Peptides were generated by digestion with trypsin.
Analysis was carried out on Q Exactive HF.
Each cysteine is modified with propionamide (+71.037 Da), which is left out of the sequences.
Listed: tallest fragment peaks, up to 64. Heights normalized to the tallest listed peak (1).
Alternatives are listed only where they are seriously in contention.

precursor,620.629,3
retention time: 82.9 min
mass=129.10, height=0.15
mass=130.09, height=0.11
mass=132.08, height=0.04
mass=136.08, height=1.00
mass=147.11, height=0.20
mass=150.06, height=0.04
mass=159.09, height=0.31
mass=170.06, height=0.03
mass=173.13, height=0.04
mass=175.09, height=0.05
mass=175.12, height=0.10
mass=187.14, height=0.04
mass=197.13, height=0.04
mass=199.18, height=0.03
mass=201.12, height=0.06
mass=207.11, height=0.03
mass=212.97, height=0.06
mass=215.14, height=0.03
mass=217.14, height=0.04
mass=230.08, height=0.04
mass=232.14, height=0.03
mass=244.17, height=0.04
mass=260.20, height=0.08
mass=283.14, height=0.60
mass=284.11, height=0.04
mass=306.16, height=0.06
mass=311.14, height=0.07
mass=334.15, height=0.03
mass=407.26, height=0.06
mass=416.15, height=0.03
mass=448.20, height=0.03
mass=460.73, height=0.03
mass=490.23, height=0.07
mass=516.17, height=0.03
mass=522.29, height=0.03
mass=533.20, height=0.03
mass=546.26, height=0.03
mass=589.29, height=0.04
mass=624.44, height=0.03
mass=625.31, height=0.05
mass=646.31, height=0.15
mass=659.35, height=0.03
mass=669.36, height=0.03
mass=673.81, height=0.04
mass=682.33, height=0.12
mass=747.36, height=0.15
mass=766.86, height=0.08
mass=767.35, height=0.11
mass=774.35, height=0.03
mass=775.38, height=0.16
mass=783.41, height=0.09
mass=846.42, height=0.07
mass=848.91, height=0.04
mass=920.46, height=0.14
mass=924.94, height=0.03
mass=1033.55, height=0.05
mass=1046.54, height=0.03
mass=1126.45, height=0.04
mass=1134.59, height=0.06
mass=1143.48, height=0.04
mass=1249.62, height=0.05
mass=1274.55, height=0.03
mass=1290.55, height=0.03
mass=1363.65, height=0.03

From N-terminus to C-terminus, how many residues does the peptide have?
Its length is 14 residues.

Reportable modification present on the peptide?
The answer is no.

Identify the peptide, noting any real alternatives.
YFWNDTLHNFDFLK
Estimated probability: 99%

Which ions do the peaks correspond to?
129.10 [y1-H2O], 130.09 [y1-NH3], 136.08 [imm Y], 147.11 [y1], 159.09 [imm W], 187.14 [internal TL-CO], 197.13 [internal TL-H2O], 215.14 [internal TL], 230.08 [internal ND], 260.20 [y2], 283.14 [a2], 306.16 [internal FW-CO], 311.14 [b2], 334.15 [internal FW], 407.26 [y3], 416.15 [internal WND], 448.20 [internal FWN], 460.73 [y7++], 522.29 [y4], 625.31 [y10++], 669.36 [y5], 682.33 [y11++], 766.86 [y12-NH3++], 775.38 [y12++], 783.41 [y6], 848.91 [y13++], 920.46 [y7], 1033.55 [y8], 1134.59 [y9], 1249.62 [y10], 1363.65 [y11]
Further peaks fit a co-eluting peptide: QAADM[Oxidation]ILLDDNFASIVTGVEEGR (4+, m/z 620.80): 175.12 [y1], 232.14 [y2], 490.23 [y4], 533.20 [b5], 589.29 [y5], 747.36 [y7], 1046.54 [y10]